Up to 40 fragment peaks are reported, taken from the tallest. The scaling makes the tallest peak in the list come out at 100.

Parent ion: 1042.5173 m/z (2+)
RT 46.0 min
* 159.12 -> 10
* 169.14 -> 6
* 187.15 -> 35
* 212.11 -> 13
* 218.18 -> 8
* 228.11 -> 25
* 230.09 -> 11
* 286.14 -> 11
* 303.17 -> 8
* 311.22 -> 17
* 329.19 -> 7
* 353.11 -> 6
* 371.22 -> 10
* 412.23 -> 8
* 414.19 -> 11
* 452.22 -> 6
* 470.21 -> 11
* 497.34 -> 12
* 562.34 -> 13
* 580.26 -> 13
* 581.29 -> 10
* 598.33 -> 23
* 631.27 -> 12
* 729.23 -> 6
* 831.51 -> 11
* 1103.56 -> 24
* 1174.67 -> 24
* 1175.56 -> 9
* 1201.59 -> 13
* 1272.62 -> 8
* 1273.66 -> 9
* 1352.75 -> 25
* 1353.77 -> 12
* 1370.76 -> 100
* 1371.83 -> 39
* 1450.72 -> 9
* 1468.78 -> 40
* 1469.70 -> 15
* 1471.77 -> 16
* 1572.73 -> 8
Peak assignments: 218.18 -> y2, 562.34 -> y6, 729.23 -> y7, 1201.59 -> y12, 1272.62 -> y13, 1468.78 -> y15, 187.15 -> b2, 286.14 -> b3, 414.19 -> b4, 631.27 -> y7-H3PO4, 831.51 -> y9-H3PO4, 1103.56 -> y12-H3PO4, 1174.67 -> y13-H3PO4, 1273.66 -> y14-H3PO4, 1370.76 -> y15-H3PO4, 1450.72 -> y15-H2O, 1471.77 -> y16-H3PO4, 1572.73 -> y17-H3PO4, 169.14 -> b2-H2O, 497.34 -> b5-H2O, 598.33 -> b6-H2O, 159.12 -> a2, 1175.56 -> y13-H3PO4 13C, 1469.70 -> y15 13C
Likeliest peptide: SVVQTTPVAGSQSLS(ph)SGTVAK (prob. 80%) or SVVQTTPVAGSQSLSS(ph)GTVAK (prob. 5%) or SVVQTTPVAGSQS(ph)LSSGTVAK (prob. 5%)
The fragments leave the site open.
From protein: Serine/arginine repetitive matrix protein 2 (Srrm2, Q8BTI8)
Position in protein: 2416-2436

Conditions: Sample from Mus musculus. Experimental condition: strain: embryonic stem cells; material: nuclear extract; genotype: FLAG-BMAL1 expressing; treatment: anti-FLAG immunoprecipitation; extract: anti-FLAG pull-down, on-bead tryptic digest. The proteins underwent trypsin digestion. Instrument: LTQ Orbitrap; fragmentation: HCD. Fragment tolerance: 0.5 m/z.